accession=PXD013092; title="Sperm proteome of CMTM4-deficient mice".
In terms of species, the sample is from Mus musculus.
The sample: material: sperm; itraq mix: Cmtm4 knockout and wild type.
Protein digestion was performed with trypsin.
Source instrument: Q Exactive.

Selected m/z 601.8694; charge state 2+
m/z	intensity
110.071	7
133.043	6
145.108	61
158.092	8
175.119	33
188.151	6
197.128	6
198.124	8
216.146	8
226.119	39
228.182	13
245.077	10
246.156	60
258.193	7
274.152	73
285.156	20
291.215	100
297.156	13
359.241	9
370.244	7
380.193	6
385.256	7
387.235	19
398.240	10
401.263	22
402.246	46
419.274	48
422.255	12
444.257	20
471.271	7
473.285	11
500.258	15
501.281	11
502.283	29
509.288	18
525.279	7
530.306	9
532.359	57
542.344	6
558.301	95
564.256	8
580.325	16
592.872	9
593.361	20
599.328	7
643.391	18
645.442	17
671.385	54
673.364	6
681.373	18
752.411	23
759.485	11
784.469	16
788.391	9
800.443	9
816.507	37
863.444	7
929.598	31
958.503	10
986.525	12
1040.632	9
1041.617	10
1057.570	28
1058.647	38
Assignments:
| m/z | ion |
|---|---|
| 291.215 | y1 +K[iTRAQ4plex] |
| 419.274 | y2 +Q |
| 532.359 | y3 +I |
| 645.442 | y4 +I |
| 759.485 | y5 +N |
| 816.507 | y6 +G |
| 929.598 | y7 +L |
| 274.152 | b1 +[iTRAQ4plex]-E |
| 387.235 | b2 +L |
| 444.257 | b3 +G |
| 558.301 | b4 +N |
| 671.385 | b5 +I |
| 784.469 | b6 +I |
| 401.263 | y2-H2O |
| 402.246 | y2-NH3 |
| 246.156 | a1 |
| 359.241 | a2 |
| 530.306 | a4 |
| 643.391 | a5 |
| 592.872 | parent-H2O++ |
| 593.361 | parent-NH3++ |
| 285.156 | internal-LGN |
| 398.240 | internal-LGNI |
| 145.108 | whole tag |
Leading candidate: [iTRAQ4plex]-ELGNIIQK[iTRAQ4plex] (very strong)
Calculated monoisotopic mass: 1201.7274 Da; Share of listed intensity explained: 63%; Bonds covered: 7 of 7; Observed mass: 1201.724 Da; Stretches of unproven order: none